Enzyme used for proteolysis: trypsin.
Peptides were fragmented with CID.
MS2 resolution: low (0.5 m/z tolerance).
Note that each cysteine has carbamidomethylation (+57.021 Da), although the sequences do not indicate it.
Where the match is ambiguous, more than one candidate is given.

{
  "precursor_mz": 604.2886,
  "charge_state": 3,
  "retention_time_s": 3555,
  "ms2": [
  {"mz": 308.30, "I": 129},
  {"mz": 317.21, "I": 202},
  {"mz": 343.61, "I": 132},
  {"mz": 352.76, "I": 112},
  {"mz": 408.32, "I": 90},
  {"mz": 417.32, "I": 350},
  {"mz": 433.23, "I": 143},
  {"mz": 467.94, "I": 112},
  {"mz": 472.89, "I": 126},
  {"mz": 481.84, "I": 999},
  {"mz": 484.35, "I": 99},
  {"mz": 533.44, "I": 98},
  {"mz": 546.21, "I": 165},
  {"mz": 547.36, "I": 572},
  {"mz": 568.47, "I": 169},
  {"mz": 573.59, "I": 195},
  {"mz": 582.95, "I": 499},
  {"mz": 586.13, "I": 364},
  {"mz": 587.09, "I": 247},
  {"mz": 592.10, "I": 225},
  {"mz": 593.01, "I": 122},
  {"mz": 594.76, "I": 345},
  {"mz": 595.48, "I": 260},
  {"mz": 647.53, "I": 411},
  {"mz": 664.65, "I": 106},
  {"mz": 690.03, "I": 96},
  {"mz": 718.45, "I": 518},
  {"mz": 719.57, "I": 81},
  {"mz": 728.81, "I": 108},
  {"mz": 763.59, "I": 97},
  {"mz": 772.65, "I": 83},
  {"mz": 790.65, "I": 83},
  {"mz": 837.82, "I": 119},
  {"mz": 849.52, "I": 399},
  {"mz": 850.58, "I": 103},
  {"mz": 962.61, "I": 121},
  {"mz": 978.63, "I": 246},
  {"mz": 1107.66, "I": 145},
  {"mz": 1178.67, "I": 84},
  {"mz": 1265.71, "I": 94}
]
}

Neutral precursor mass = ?
Using (m/z − 1.00728) × 3, the mass is 1809.844 Da.

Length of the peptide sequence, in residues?
Residues: 16.

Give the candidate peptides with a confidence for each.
{"HASHLSAEEMAYESLK(+8.01)": "99%"}

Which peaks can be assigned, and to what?
y4 (484.35) | y5 +Y (647.53) | y6 +A (718.45) | y7 +M (849.52) | y8 +E (978.63) | y9 +E (1107.66) | y10 +A (1178.67) | y11 +S (1265.71) | y12++ +L (690.03) | y15++ +ASH (837.82) | b4 (433.23) | b6++ +LS (317.21) | b7++ +A (352.76) | b8++ +E (417.32) | b9 +E (962.61) | b9++ (481.84) | b10++ +M (547.36) | b11++ +A (582.95) | b12++ +Y (664.65) | b13++ +E (728.81) | b14++ +S (772.65) | b8-H2O++ (408.32) | b9-H2O++ (472.89) | b14-H2O++ (763.59) | y6 iso1 (719.57) | y7 iso1 (850.58)